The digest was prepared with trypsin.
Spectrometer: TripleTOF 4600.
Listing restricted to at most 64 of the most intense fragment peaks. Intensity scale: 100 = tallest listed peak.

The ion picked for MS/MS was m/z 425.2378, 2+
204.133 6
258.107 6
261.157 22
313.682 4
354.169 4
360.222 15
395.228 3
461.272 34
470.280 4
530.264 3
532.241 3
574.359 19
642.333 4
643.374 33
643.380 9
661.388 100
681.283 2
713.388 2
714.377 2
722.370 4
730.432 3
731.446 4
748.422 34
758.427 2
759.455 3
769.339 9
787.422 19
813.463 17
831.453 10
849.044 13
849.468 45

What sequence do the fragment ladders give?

The neutral mass of the precursor (m/z 425.2378, 2+) is 848.461 Da.

The y-ion series, read from the C-terminus, with a start of 19.018 (water plus a proton):
y2 204.133: +185.115 = a gap that could be G + K
y3 261.157: +57.024 = G
y4 360.222: +99.065 = V
y5 461.272: +101.050 = T
y6 574.359: +113.087 = L/I
y7 661.388: +87.029 = S
y8 748.422: +87.034 = S
Gap from the last y ion to MH+: 101.05 = T

Putting the steps together: TSSLTVG[185.115 Da]. This is not a full sequence. I and L are not distinguished.

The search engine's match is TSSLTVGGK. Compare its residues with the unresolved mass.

GK accounts for the 185.115 gap (calc. 185.116).
Peptide mass: 848.460 Da (calculated).

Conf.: high, 99%
Peak assignments:
y2: 204.133
b3-H2O: 258.107
y3: 261.157
y4: 360.222
y5: 461.272
y6: 574.359
y7-H2O: 643.380
y7: 661.388
y8: 748.422
precursor: 849.468